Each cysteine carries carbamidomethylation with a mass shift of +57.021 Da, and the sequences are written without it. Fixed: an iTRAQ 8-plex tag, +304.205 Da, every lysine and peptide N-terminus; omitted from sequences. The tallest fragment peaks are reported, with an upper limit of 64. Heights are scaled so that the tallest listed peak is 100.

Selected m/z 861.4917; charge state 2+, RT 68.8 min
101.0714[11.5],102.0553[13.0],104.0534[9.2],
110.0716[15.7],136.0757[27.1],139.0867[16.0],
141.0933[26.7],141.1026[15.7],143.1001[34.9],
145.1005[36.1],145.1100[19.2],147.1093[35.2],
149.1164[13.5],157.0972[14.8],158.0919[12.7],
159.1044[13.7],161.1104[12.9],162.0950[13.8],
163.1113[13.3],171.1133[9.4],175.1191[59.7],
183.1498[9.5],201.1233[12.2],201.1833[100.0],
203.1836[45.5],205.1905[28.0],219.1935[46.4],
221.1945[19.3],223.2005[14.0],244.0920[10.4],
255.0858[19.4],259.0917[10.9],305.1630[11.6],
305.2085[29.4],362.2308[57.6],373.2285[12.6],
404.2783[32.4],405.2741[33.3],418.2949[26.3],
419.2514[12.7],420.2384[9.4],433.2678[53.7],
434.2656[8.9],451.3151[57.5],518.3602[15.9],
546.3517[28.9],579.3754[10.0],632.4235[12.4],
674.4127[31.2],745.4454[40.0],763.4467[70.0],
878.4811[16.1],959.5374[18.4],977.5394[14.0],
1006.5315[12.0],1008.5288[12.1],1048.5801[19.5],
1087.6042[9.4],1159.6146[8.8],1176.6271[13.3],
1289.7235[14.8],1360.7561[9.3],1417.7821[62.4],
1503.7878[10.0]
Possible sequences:
* GALQAVDQLSLFR (99%)
PTMs: only the fixed ones
Calculated monoisotopic mass: 1720.9779 Da
Precursor mass error: -5.2 ppm
Share of listed intensity explained: 37%
Backbone bonds with an ion: 9 of 12
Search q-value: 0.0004
Protein's organism: Homo sapiens
Measured neutral mass: 1720.969 Da
Residues the ladder does not order: L9-F12
Assignments:
101.0714[11.5] <imm. Q>,102.0553[13.0] <?>,104.0534[9.2] <?>,
110.0716[15.7] <?>,136.0757[27.1] <?>,139.0867[16.0] <?>,
141.0933[26.7] <?>,141.1026[15.7] <?>,143.1001[34.9] <?>,
145.1005[36.1] <?>,145.1100[19.2] <?>,147.1093[35.2] <?>,
149.1164[13.5] <?>,157.0972[14.8] <?>,158.0919[12.7] <y1-NH3+>,
159.1044[13.7] <?>,161.1104[12.9] <?>,162.0950[13.8] <?>,
163.1113[13.3] <?>,171.1133[9.4] <?>,175.1191[59.7] <y1+>,
183.1498[9.5] <?>,201.1233[12.2] <?>,201.1833[100.0] <?>,
203.1836[45.5] <?>,205.1905[28.0] <?>,219.1935[46.4] <?>,
221.1945[19.3] <?>,223.2005[14.0] <?>,244.0920[10.4] <?>,
255.0858[19.4] <?>,259.0917[10.9] <?>,305.1630[11.6] <y2-NH3+>,
305.2085[29.4] <?>,362.2308[57.6] <b1+>,373.2285[12.6] <y6-H2O++>,
404.2783[32.4] <?>,405.2741[33.3] <a2+>,418.2949[26.3] <?>,
419.2514[12.7] <?>,420.2384[9.4] <?>,433.2678[53.7] <b2+>,
434.2656[8.9] <?>,451.3151[57.5] <?>,518.3602[15.9] <a3+>,
546.3517[28.9] <b3+>,579.3754[10.0] <?>,632.4235[12.4] <?>,
674.4127[31.2] <b4+>,745.4454[40.0] <b5+>,763.4467[70.0] <y6+>,
878.4811[16.1] <y7+>,959.5374[18.4] <b7+>,977.5394[14.0] <y8+>,
1006.5315[12.0] <?>,1008.5288[12.1] <?>,1048.5801[19.5] <y9+>,
1087.6042[9.4] <b8+>,1159.6146[8.8] <y10-NH3+>,1176.6271[13.3] <y10+>,
1289.7235[14.8] <y11+>,1360.7561[9.3] <y12+>,1417.7821[62.4] <?>,
1503.7878[10.0] <?>

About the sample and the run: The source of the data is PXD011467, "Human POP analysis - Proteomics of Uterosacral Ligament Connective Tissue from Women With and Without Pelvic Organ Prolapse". Sample species: Homo sapiens. Conditions of this sample: material: uterosacral ligament connective tissue. Protease used: trypsin. Instrument: Q Exactive.